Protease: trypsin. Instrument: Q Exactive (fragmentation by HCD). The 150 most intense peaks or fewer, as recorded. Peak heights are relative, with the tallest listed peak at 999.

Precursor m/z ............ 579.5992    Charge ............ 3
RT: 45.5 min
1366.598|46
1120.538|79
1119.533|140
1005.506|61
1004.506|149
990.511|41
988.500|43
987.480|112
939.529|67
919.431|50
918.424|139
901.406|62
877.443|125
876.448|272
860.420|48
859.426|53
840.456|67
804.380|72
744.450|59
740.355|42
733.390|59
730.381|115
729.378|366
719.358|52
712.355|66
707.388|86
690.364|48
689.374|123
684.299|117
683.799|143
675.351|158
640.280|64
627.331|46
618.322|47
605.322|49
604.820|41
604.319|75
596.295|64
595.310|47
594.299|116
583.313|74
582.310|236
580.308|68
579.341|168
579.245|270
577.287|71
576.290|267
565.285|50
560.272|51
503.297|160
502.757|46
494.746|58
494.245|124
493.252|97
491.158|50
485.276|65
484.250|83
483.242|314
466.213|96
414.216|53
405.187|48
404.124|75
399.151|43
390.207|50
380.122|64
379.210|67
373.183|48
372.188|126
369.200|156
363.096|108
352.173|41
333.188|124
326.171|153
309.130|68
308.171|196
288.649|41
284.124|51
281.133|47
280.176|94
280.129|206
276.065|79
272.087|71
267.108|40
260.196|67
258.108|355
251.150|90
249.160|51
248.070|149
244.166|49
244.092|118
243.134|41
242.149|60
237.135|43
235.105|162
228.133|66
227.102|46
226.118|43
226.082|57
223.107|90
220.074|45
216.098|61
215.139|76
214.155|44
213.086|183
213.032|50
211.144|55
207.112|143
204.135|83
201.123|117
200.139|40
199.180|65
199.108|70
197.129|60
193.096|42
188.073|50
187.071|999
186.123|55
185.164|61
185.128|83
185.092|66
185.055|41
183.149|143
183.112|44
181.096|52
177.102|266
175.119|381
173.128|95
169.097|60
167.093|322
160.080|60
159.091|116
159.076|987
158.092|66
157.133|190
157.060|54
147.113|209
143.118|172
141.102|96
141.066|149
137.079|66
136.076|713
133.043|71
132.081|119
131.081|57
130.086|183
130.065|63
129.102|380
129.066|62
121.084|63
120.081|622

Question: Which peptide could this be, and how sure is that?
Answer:
1. DAALSC[Carbamidomethyl]DQFFVNH[Carbamidomethyl]R, 90%

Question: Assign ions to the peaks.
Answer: imm F at 120.081, imm F 13C at 121.084, imm C(cam) at 133.043, y1-NH3 at 158.092, a2 at 159.076, a2 13C at 160.080, y1 at 175.119, b2 at 187.071, b2 13C at 188.073, b3 at 258.108, y2-NH3 at 352.173, SC[Carbamidomethyl]D internal at 363.096, y2 at 369.200, C[Carbamidomethyl]DQ internal at 404.124, y3-NH3 at 466.213, y3 at 483.242, y3 13C at 484.250, SC[Carbamidomethyl]DQ internal at 491.158, y7-NH3^2 at 494.245, y7-NH3^2 13C at 494.746, y7^2 at 502.757, y8^2 at 560.272, y4-NH3 at 565.285, y4 at 582.310, y4 13C at 583.313, y9^2 at 640.280, y10^2 at 683.799, y10^2 13C at 684.299, y5-NH3 at 712.355, y5 at 729.378, y5 13C at 730.381, y6-NH3 at 859.426, y6 at 876.448, y6 13C at 877.443, y7-NH3 at 987.480, y7 at 1004.506, y7 13C at 1005.506, y8 at 1119.533, y8 13C at 1120.538, y10 at 1366.598

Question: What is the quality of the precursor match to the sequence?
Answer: Theoretical m/z = 579.5985, thus error = +1.2 ppm.

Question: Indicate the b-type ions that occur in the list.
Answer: b2 and b3.

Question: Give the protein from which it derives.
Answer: Small ribosomal subunit protein uS2 (rpsB, P0A7V2), residues 82 to 95.